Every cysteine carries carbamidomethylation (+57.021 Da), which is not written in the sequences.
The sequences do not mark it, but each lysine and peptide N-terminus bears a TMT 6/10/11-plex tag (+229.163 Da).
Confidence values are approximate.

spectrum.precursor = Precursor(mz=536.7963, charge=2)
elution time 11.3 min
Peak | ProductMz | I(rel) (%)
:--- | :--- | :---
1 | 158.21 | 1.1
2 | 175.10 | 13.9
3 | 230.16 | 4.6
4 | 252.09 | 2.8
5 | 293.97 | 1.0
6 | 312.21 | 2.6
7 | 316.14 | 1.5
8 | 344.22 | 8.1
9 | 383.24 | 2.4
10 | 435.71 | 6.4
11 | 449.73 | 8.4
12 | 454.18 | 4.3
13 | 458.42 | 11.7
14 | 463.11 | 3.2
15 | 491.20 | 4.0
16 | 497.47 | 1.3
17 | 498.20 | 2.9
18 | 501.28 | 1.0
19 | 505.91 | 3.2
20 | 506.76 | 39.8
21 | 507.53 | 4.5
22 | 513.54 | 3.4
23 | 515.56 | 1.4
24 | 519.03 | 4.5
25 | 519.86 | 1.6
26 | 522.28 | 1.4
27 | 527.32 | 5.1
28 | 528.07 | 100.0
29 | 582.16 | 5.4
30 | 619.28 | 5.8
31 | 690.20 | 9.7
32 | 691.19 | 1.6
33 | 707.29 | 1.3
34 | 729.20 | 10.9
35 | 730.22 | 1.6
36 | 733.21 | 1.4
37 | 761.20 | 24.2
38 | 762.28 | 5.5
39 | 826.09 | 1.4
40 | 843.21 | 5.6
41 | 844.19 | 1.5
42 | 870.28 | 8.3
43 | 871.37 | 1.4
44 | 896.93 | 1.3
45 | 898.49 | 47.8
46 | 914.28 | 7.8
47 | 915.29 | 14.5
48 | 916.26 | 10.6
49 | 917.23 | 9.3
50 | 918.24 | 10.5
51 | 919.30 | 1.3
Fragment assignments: 175.10 is y1, 312.21 is y2, 383.24 is y3, 454.18 is y4, 582.16 is y5, 729.20 is y6, 344.22 is b1, 491.20 is b2, 619.28 is b3, 690.20 is b4, 761.20 is b5, 898.49 is b6, 449.73 is b6(2+), 463.11 is a2, 528.07 is precursor-H2O(2+), 691.19 is b4 iso1, 730.22 is y6 iso1, 762.28 is b5 iso1
Peptide: NFQAAHR (confidence 99%)
Modifications: only the fixed ones
Formula: C44[13C]4H74N15[15N]O12
Explained intensity: 60%
Cleavages seen: 6 of 6
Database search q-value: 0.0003
Taxon: Mus musculus
Precursor neutral mass: 1071.578 Da
Order taken from the database: none

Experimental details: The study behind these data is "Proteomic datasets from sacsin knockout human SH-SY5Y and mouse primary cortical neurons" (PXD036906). Origin (species): Mus musculus. The peptides come from proteins digested with trypsin. Which fragmentation method? CID. Fragment tolerance: 0.5 m/z.